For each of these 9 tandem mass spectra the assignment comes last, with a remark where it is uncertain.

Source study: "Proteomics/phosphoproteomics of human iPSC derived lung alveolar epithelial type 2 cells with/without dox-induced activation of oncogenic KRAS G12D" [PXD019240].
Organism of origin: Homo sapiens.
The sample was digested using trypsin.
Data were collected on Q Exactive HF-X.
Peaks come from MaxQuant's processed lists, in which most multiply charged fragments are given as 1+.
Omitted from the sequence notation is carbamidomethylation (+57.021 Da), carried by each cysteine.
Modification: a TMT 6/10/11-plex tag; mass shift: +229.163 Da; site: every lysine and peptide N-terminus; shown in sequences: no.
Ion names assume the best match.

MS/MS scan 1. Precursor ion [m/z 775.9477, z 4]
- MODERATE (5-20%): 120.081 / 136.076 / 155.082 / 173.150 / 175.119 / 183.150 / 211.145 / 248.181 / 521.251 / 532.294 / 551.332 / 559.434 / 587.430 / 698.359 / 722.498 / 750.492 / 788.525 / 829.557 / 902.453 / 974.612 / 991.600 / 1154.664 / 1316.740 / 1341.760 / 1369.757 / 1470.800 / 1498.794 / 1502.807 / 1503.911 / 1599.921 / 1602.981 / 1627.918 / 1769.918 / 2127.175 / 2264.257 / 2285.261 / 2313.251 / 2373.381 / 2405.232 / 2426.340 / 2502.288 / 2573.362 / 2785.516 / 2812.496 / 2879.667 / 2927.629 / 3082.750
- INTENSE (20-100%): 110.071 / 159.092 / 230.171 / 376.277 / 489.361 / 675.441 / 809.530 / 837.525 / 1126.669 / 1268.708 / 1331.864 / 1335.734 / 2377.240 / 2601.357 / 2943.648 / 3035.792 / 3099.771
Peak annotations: [(376.277, "y1"), (489.361, "y2"), (675.441, "y3"), (788.525, "y4"), (974.612, "y5"), (1331.864, "y6"), (1503.911, "y8"), (1602.981, "y9"), (2264.257, "y15"), (587.430, "b1"), (750.492, "b2"), (837.525, "b3"), (991.600, "b5"), (1154.664, "b6"), (1268.708, "b7"), (1369.757, "b8"), (1498.794, "b9"), (1769.918, "b12"), (2127.175, "b13"), (2313.251, "b14"), (2426.340, "b15"), (559.434, "a1"), (722.498, "a2"), (809.530, "a3"), (1126.669, "a6"), (1341.760, "a8"), (1470.800, "a9"), (2285.261, "a14"), (155.082, "internal PG"), (136.076, "imm Y"), (159.092, "imm W"), (230.171, "cleaved tag")]
Peptide: KYSPGYNTEVGDKWIWLK - 99%
Mods: only the fixed ones; Chemical formula: C136[13C]16H230N28[15N]4O36; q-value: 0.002

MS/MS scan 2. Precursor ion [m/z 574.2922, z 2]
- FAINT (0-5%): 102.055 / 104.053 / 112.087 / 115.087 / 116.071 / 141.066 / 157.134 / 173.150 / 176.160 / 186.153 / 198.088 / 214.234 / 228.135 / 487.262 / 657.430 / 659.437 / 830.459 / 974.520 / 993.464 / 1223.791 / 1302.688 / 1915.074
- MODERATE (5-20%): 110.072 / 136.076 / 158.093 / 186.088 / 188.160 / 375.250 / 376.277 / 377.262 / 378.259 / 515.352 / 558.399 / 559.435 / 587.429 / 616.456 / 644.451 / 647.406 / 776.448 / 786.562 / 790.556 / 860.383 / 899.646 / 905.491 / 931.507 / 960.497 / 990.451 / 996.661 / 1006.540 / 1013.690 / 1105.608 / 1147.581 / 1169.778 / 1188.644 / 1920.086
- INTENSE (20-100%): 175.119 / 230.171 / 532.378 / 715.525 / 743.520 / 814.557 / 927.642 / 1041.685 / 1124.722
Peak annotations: [(175.119, "y1"), (860.383, "b5"), (158.093, "y1-NH3"), (1147.581, "prec"), (112.087, "imm R-NH3"), (136.076, "imm Y"), (230.171, "cleaved tag")]
Peptide: YCYSGLR - 45%; YCYSGIR - 45%; something unlisted - 10%
Leucine and isoleucine cannot be told apart here.

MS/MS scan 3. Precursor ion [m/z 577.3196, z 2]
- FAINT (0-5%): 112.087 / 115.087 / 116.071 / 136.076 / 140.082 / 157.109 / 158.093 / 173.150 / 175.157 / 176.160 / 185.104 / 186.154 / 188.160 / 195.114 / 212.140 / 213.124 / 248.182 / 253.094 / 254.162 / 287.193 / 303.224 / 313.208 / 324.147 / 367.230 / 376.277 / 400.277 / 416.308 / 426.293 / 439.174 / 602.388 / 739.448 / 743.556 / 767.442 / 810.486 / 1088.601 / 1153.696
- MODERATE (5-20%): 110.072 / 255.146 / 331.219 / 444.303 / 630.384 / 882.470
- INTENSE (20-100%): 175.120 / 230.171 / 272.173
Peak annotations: [(175.120, "y1"), (272.173, "y2"), (331.219, "b1"), (444.303, "b2"), (630.384, "b3"), (767.442, "b4"), (882.470, "b5"), (157.109, "y1-H2O"), (158.093, "y1-NH3"), (254.162, "y2-H2O"), (255.146, "y2-NH3"), (426.293, "b2-H2O"), (303.224, "a1"), (416.308, "a2"), (602.388, "a3"), (739.448, "a4"), (253.094, "internal HD"), (324.147, "internal WH"), (439.174, "internal WHD"), (110.072, "imm H"), (112.087, "imm R-NH3"), (230.171, "cleaved tag")]
Peptide: TLWHDPR - 95%
Mods: only the fixed ones; Chemical formula: C50[13C]4H81N14[15N]O13; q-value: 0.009

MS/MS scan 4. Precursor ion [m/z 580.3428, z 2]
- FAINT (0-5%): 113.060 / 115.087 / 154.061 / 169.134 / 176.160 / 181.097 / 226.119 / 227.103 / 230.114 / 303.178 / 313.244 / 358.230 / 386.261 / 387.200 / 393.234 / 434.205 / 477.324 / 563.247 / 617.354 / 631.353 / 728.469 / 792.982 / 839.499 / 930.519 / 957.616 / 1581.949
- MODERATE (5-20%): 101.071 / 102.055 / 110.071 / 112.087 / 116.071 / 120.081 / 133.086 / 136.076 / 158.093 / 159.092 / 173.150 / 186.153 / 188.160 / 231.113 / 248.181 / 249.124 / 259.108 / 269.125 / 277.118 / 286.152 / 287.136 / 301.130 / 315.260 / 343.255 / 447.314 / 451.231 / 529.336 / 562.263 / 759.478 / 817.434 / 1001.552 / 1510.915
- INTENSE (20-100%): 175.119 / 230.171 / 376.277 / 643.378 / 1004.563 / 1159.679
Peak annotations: [(175.119, "y1"), (303.178, "y2"), (631.353, "y5"), (817.434, "y6"), (343.255, "b1"), (529.336, "b2"), (643.378, "b3"), (158.093, "y1-NH3"), (286.152, "y2-NH3"), (387.200, "y3-NH3"), (839.499, "b5-H2O"), (315.260, "a1"), (1159.679, "prec"), (101.071, "imm Q"), (112.087, "imm R-NH3"), (159.092, "imm W"), (230.171, "cleaved tag")]
Peptide: IWNLTQR - 95%
Mods: only the fixed ones; Chemical formula: C50[13C]4H87N14[15N]O13; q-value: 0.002

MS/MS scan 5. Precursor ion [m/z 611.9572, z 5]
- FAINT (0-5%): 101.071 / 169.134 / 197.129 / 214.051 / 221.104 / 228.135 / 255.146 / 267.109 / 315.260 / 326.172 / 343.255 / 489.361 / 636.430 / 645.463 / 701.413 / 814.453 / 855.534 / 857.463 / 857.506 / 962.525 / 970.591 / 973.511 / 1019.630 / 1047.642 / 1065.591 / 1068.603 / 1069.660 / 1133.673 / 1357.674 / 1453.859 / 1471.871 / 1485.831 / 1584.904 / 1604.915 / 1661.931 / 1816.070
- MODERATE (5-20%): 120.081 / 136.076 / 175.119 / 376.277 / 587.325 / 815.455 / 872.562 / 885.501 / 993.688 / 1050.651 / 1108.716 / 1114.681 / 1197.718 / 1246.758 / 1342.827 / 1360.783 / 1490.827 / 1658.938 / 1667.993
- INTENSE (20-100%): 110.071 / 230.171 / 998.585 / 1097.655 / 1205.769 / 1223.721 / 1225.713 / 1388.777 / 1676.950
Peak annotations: [(376.277, "y1"), (489.361, "y2"), (636.430, "y3"), (993.688, "y4"), (1108.716, "y5"), (1205.769, "y6"), (1342.827, "y7"), (1471.871, "y8"), (1667.993, "y10"), (885.501, "b5"), (998.585, "b6"), (1097.655, "b7"), (1225.713, "b8"), (1388.777, "b9"), (1485.831, "b10"), (1584.904, "b11"), (1453.859, "y8-H2O"), (857.506, "a5"), (970.591, "a6"), (1069.660, "a7"), (1197.718, "a8"), (1360.783, "a9"), (169.134, "internal PV-CO"), (197.129, "internal PV"), (228.135, "internal VQ"), (267.109, "internal EH"), (326.172, "internal PVE"), (101.071, "imm Q"), (110.071, "imm H"), (120.081, "imm F"), (136.076, "imm Y"), (230.171, "cleaved tag")]
Peptide: RELQELVQYPVEHPDKFLK - 99%
Mods: only the fixed ones; Chemical formula: C133[13C]12H230N31[15N]3O37; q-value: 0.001

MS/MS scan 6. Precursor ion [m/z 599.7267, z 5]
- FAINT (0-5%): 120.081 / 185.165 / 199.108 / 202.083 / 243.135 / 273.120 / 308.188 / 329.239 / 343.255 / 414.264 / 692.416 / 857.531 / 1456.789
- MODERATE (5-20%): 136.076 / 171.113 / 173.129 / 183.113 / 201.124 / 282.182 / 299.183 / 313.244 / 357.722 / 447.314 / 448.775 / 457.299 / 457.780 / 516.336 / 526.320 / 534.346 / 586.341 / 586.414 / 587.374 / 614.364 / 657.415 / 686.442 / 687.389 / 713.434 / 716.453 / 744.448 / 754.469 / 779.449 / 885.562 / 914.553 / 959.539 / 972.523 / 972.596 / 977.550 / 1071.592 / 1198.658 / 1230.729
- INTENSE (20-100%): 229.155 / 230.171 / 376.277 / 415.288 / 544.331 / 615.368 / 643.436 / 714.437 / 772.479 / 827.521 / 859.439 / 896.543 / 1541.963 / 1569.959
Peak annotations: [(376.277, "y1"), (447.314, "y2"), (534.346, "y3"), (692.416, "y5"), (779.449, "y6"), (977.550, "y8"), (329.239, "b1"), (457.299, "b2"), (586.341, "b3"), (687.389, "b4"), (859.439, "b6"), (972.523, "b7"), (1071.592, "b8"), (1456.789, "b12"), (516.336, "y3-H2O"), (959.539, "y8-H2O"), (136.076, "imm Y"), (230.171, "cleaved tag")]
Peptide: VQETGDIVISNAYVDLAPTSGTSAK - 99%
Mods: only the fixed ones; Chemical formula: C125[13C]8H218N30[15N]2O45; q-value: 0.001

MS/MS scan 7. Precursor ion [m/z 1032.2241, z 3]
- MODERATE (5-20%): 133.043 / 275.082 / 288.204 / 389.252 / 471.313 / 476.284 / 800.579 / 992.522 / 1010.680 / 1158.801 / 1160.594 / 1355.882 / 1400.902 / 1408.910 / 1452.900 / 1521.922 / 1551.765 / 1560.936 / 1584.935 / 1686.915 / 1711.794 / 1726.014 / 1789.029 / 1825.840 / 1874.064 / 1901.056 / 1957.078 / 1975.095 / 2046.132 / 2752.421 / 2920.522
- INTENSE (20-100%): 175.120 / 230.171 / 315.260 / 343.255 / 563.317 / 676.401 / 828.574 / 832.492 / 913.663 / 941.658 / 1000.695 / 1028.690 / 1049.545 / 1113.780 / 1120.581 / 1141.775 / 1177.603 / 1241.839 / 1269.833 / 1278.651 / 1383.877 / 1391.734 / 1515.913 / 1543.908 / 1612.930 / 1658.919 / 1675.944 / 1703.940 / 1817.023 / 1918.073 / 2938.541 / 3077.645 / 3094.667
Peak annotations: [(175.120, "y1"), (288.204, "y2"), (389.252, "y3"), (476.284, "y4"), (563.317, "y5"), (676.401, "y6"), (832.492, "y8"), (992.522, "y9"), (1049.545, "y10"), (1120.581, "y11"), (1177.603, "y12"), (1278.651, "y13"), (1391.734, "y14"), (1551.765, "y15"), (1711.794, "y16"), (1825.840, "y17"), (2752.421, "y23"), (343.255, "b1"), (471.313, "b2"), (828.574, "b3"), (941.658, "b4"), (1028.690, "b5"), (1141.775, "b6"), (1269.833, "b7"), (1383.877, "b8"), (1543.908, "b9"), (1703.940, "b10"), (1817.023, "b11"), (1918.073, "b12"), (1975.095, "b13"), (2046.132, "b14"), (1010.680, "b5-H2O"), (1686.915, "b10-NH3"), (1901.056, "b12-NH3"), (1957.078, "b13-H2O"), (315.260, "a1"), (800.579, "a3"), (913.663, "a4"), (1000.695, "a5"), (1113.780, "a6"), (1241.839, "a7"), (1355.882, "a8"), (1515.913, "a9"), (1675.944, "a10"), (1789.029, "a11"), (3094.667, "prec"), (275.082, "internal NC"), (133.043, "imm C(cam)"), (230.171, "cleaved tag")]
Peptide: IQKLSLQNCCLTGAGCGVLSSTLR - 99%
Mods: only the fixed ones; Chemical formula: C124[13C]8H230N36[15N]2O40S3; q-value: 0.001

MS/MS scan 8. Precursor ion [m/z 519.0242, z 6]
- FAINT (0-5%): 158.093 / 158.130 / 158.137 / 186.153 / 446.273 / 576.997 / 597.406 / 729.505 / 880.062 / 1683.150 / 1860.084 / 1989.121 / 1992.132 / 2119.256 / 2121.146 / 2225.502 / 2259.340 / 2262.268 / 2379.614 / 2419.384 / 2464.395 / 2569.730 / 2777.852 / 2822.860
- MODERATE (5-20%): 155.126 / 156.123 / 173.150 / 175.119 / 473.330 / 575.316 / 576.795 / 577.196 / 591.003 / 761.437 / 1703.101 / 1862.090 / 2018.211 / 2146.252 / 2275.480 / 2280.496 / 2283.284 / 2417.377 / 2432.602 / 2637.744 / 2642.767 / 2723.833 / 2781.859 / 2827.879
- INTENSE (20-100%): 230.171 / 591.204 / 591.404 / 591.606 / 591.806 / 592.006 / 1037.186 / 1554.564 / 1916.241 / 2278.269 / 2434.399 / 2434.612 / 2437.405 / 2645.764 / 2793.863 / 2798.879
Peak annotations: [(473.330, "y2"), (729.505, "b3"), (1683.150, "b8"), (230.171, "cleaved tag")]
Peptide: AAKPKAAKPKAAKPK - 60%; something unlisted - 40%

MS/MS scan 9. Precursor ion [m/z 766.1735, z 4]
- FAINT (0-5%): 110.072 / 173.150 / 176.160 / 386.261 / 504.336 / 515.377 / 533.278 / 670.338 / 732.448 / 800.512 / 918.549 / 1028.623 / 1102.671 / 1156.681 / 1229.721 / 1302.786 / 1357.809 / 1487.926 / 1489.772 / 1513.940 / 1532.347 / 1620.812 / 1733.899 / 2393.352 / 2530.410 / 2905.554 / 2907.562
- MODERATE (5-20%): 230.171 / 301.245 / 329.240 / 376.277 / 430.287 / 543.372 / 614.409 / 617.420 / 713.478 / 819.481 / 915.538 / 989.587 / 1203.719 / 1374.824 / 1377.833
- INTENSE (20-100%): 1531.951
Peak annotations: [(1229.721, "y9"), (533.278, "b3"), (670.338, "b4"), (1489.772, "b9"), (1620.812, "b10"), (1733.899, "b11"), (110.072, "imm H"), (230.171, "cleaved tag")]
Peptide: STDHPKYSDMIVAAIQAEKNR - 90%
Mods: only the fixed ones; Chemical formula: C125[13C]12H224N33[15N]3O40S; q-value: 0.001